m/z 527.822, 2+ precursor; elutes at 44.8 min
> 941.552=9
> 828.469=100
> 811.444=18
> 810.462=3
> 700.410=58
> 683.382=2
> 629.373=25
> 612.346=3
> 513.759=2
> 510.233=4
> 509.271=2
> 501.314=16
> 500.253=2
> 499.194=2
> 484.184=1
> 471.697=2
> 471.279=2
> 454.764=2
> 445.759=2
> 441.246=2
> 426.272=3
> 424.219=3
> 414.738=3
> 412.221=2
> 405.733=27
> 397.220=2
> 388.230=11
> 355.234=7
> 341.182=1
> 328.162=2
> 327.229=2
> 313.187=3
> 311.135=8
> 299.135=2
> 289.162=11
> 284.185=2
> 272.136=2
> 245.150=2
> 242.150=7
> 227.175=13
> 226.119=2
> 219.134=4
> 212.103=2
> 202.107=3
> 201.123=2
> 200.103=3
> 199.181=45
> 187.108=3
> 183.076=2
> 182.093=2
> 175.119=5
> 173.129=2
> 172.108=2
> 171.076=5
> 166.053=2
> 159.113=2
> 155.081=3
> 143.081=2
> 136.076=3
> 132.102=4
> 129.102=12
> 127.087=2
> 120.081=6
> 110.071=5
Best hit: IIQAQLVNR [near certain, 99%]
Modified residues: none
Formula: C46H83N15O13
Monoisotopic mass: 1053.6295 Da
Explained intensity: 72%
Source protein: Centrosomal protein of 63 kDa (CEP63, Q96MT8)
Residues: 183-191
Species: Homo sapiens
Precursor neutral mass: 1053.629 Da
Order not shown by the fragments: none
Peak identities:
- 172.108: internal QA-CO
- 175.119: y(1)
- 199.181: a(2)
- 200.103: internal QA
- 227.175: b(2)
- 242.150: internal IQ
- 272.136: y(2)-NH3
- 289.162: y(2)
- 313.187: internal IQA
- 328.162: internal QAQ
- 355.234: b(3)
- 388.230: y(3)
- 414.738: y(7)++
- 426.272: b(4)
- 441.246: internal IQAQ
- 471.279: y(8)++
- 501.314: y(4)
- 612.346: y(5)-NH3
- 629.373: y(5)
- 683.382: y(6)-NH3
- 700.410: y(6)
- 811.444: y(7)-NH3
- 828.469: y(7)
- 941.552: y(8)

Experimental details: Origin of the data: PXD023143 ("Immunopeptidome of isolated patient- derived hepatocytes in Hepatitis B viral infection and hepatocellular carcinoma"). The biological source of the sample is Homo sapiens. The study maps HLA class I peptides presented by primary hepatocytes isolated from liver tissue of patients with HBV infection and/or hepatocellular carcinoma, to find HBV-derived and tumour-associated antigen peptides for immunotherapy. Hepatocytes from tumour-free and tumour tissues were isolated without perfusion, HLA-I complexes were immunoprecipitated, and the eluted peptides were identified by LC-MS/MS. Conditions of this sample: extract: HLA-I bound peptides (immunoprecipitation). These are peptides measured without any protease digest. Spectra were acquired by HCD fragmentation; the instrument was Orbitrap Fusion Lumos.